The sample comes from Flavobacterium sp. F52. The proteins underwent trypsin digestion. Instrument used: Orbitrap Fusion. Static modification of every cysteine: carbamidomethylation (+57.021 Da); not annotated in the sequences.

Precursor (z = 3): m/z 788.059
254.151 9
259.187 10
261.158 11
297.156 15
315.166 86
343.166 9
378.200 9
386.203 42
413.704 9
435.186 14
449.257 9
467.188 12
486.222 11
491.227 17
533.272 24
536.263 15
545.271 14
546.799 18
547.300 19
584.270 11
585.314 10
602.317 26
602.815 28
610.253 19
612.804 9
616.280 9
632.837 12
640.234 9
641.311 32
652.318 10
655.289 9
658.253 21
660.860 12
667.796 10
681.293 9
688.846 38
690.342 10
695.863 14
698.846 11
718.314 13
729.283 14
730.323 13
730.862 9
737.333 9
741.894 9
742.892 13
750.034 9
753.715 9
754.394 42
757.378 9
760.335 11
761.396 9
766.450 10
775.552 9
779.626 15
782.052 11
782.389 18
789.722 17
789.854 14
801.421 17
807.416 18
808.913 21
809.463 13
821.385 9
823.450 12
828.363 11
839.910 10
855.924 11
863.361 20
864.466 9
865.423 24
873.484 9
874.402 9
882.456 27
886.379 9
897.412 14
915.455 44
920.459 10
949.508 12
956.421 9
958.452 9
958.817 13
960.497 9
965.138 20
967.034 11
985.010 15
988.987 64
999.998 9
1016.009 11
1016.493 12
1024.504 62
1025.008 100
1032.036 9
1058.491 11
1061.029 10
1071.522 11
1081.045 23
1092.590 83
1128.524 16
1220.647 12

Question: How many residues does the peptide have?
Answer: Number of residues: 20.

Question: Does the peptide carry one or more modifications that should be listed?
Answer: No.

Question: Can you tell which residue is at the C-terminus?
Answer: Lysine (K)

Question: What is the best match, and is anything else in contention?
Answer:
#1 NSLAFTDMYVQPLQLGWHNK 99%

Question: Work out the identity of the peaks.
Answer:
y17++ isotope	1025.008
b3	315.166
y9	1092.590
y16++	988.987
y17++	1024.504
y15++	915.455
b4	386.203
y6	754.394
y5	641.311
y10-NH3++ isotope	602.815
y7	882.456
y10-NH3++	602.317
b5	533.272
y7-NH3	865.423
y18++	1081.045
b8-NH3	863.361
y9++ isotope	547.300
y9++	546.799
precursor-NH3+++	782.389
y13++	807.416
b3-H2O	297.156
internal AFTD	435.186
y10	1220.647
precursor-H2O+++	782.052
y14-H2O++	855.924
y2	261.158
y12++	741.894